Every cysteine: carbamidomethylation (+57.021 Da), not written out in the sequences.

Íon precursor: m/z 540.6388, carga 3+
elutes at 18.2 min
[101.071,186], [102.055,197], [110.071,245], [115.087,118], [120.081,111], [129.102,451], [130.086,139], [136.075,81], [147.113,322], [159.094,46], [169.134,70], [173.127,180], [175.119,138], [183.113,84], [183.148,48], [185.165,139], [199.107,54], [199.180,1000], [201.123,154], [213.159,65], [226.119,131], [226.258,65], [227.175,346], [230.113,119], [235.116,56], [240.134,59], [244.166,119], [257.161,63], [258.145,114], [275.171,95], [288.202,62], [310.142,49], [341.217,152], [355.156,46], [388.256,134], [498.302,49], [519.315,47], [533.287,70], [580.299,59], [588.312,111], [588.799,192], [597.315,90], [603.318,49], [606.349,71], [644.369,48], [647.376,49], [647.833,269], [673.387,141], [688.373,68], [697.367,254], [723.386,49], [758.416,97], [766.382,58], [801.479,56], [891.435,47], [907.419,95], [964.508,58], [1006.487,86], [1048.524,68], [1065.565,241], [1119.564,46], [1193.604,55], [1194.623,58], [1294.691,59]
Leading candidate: LIVTQTM(diox)KGLDIQK [probable]
Modifications: dioxidation on M7
Chemical formula: C70H126N18O23S
Calculated monoisotopic mass: 1618.8964 Da
Precursor error: -1.1 ppm
Cleavages seen: 10 of 13
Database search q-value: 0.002
Source protein: Beta-lactoglobulin (LGB, P02754)
Residues: 17-30
Protein's organism: Bos taurus
Observed mass: 1618.895 Da
Order taken from the database: G9-D11
What each peak is:
[101.071,186] (Q immonium), [102.055,197] (unknown), [110.071,245] (unknown), [115.087,118] (unknown), [120.081,111] (unknown), [129.102,451] (y1-H2O), [130.086,139] (y1-NH3), [136.075,81] (unknown), [147.113,322] (y1), [159.094,46] (unknown), [169.134,70] (unknown), [173.127,180] (int(VT-CO)), [175.119,138] (unknown), [183.113,84] (int(VT-H2O)), [183.148,48] (unknown), [185.165,139] (int(IV-CO)), [199.107,54] (unknown), [199.180,1000] (a2), [201.123,154] (int(VT)), [213.159,65] (int(IV)), [226.119,131] (unknown), [226.258,65] (unknown), [227.175,346] (b2), [230.113,119] (int(TQ)), [235.116,56] (unknown), [240.134,59] (unknown), [244.166,119] (unknown), [257.161,63] (y2-H2O), [258.145,114] (y2-NH3), [275.171,95] (y2), [288.202,62] (unknown), [310.142,49] (unknown), [341.217,152] (unknown), [355.156,46] (unknown), [388.256,134] (y3), [498.302,49] (unknown), [519.315,47] (unknown), [533.287,70] (y9²⁺), [580.299,59] (unknown), [588.312,111] (y10-H2O²⁺), [588.799,192] (y10-NH3²⁺), [597.315,90] (y10²⁺), [603.318,49] (unknown), [606.349,71] (unknown), [644.369,48] (unknown), [647.376,49] (unknown), [647.833,269] (y11²⁺), [673.387,141] (y6), [688.373,68] (y12-H2O²⁺), [697.367,254] (y12²⁺), [723.386,49] (unknown), [758.416,97] (unknown), [766.382,58] (unknown), [801.479,56] (y7), [891.435,47] (unknown), [907.419,95] (unknown), [964.508,58] (y8), [1006.487,86] (unknown), [1048.524,68] (y9-NH3), [1065.565,241] (y9), [1119.564,46] (unknown), [1193.604,55] (y10), [1194.623,58] (unknown), [1294.691,59] (y11)

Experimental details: The peptides result from digestion with trypsin. Which instrument? Orbitrap Exploris 480.